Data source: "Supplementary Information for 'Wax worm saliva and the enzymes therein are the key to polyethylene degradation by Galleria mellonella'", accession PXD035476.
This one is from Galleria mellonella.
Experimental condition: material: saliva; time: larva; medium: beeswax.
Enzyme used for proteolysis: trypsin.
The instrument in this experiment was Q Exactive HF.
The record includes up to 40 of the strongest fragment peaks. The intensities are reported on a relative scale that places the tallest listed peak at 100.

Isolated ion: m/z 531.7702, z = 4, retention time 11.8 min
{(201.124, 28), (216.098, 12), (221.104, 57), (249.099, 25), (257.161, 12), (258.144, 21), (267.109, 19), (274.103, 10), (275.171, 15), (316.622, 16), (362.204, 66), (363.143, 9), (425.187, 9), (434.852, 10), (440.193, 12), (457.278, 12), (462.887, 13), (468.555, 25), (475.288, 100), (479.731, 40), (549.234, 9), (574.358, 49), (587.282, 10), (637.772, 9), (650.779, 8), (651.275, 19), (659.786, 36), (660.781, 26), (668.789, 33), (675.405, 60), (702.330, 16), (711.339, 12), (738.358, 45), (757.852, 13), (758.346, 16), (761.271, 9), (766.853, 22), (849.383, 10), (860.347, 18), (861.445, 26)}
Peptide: EHNC[Carbamidomethyl]HTVK[Carbamidomethyl]SEGITVLSQK
Confidence: 0.25
Alternatives: EHNC[Carbamidomethyl]HTVKSE[Carbamidomethyl]GITVLSQK - 0.10
Positional isomers that this scan does not fully resolve.
Observed mass: 2123.052 Da
Interpreted peaks for the leading candidate:
y2	275.171
y3	362.204
y4	475.288
y5	574.358
y6	675.405
b2	267.109
b11^2	668.789
y2-18	257.161
y2-17	258.144
y4-18	457.278
b2-18	249.099
b3-18	363.143
b7-18	860.347
b11-18^2	659.786
b13-18^2	766.853
internal TV	201.124
internal SQ	216.098
internal SEG	274.103